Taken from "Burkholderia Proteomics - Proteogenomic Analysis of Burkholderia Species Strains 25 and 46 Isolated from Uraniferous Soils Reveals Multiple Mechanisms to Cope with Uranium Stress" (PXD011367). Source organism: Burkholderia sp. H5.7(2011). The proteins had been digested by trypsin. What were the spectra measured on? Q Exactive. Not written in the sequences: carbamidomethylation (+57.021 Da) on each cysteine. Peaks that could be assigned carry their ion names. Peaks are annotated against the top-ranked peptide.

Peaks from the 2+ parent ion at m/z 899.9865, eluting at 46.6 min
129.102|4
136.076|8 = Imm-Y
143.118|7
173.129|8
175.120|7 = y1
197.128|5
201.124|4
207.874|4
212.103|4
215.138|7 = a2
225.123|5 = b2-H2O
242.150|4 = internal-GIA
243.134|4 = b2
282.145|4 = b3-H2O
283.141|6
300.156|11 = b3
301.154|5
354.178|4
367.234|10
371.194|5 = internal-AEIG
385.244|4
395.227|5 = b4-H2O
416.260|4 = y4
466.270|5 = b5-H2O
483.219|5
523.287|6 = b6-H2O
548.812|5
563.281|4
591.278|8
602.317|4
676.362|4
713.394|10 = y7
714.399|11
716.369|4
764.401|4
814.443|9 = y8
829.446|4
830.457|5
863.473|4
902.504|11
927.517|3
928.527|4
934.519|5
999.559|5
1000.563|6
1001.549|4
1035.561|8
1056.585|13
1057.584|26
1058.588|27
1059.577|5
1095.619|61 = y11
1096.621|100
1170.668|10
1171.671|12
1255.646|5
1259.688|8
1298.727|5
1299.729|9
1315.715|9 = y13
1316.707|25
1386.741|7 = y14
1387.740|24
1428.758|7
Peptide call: EIGIAGYPALTPAEIGAR, probability 99%
PTMs: none
Theoretical neutral mass: 1797.9625 Da
Mass error: -2.3 ppm
Explained intensity: 28%
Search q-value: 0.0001
Residues the ladder does not order: E1-I2, G6-Y7, P8-L10, P12-E14, I15-A17